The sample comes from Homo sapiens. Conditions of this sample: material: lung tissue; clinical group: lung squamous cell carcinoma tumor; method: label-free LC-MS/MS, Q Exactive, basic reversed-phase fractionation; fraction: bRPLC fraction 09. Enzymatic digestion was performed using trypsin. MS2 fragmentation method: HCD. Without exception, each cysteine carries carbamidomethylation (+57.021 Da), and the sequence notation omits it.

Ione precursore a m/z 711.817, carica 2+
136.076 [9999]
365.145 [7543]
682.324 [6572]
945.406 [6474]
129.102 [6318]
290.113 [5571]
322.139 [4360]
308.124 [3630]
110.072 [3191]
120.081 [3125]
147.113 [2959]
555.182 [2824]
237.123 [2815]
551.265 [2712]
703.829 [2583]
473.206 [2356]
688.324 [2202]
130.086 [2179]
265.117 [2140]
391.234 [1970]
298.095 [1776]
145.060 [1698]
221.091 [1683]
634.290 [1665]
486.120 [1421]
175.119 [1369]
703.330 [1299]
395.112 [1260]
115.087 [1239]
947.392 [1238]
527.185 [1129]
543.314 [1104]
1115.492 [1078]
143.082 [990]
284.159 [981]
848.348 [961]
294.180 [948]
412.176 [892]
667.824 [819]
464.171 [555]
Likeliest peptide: (+43.01)-TYGLPCHCPFK
Match probability: 99%
Modifications: carbamylation on the N-terminus; Chemical formula: C63H91N17O17S2; Theoretical neutral mass: 1421.6220 Da; Backbone bonds with an ion: 10 of 10; Protein match: Ganglioside GM2 activator (GM2A, P17900); Taxon: Homo sapiens
Assignments: H immonium 110.072, F immonium 120.081, y1-H2O 129.102, y1-NH3 130.086, Y immonium 136.076, b1 145.060, y1 147.113, YG internal 221.091, b2-H2O 290.113, y2 294.180, CH internal 298.095, b2 308.124, b3 365.145, y3 391.234, y7^2 473.206, y4 551.265, PCHC internal 555.182, y5 688.324, y6 848.348, y7 945.406